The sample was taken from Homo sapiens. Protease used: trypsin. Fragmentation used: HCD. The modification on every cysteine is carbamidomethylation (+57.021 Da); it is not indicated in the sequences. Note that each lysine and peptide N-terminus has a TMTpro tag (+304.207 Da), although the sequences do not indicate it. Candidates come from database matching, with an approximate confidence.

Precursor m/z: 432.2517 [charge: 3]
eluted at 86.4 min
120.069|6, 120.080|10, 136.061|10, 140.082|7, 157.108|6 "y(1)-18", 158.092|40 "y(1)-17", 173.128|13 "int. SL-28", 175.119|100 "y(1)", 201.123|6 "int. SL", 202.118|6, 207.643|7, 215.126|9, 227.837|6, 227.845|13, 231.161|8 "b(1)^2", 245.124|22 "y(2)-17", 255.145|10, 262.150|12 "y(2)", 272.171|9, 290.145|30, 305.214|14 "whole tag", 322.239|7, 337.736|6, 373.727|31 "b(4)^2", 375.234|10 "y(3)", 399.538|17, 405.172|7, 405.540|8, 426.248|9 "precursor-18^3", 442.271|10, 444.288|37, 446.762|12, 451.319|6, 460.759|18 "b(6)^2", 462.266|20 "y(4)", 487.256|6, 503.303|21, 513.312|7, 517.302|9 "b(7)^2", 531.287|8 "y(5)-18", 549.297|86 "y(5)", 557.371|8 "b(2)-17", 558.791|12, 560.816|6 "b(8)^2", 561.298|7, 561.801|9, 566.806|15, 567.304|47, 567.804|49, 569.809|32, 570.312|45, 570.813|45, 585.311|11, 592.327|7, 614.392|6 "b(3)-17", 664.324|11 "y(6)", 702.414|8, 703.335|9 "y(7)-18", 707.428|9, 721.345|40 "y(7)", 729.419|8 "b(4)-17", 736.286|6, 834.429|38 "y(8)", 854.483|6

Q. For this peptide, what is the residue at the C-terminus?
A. Arginine (R)

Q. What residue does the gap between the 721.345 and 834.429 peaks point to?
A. The spacing of 113.084 matches leucine or isoleucine (L/I), whose residue mass is 113.084.

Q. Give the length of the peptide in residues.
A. It contains 9 residues.

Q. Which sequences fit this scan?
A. RLGDSSLSR [almost certain]

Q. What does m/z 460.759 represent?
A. m/z: 460.759 | Ion: b(6)^2 | Description: the first 6 residues (RLGDSS), charge 2+

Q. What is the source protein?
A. Eukaryotic translation initiation factor 3 subunit A (EIF3A, Q14152), residues 877 to 885.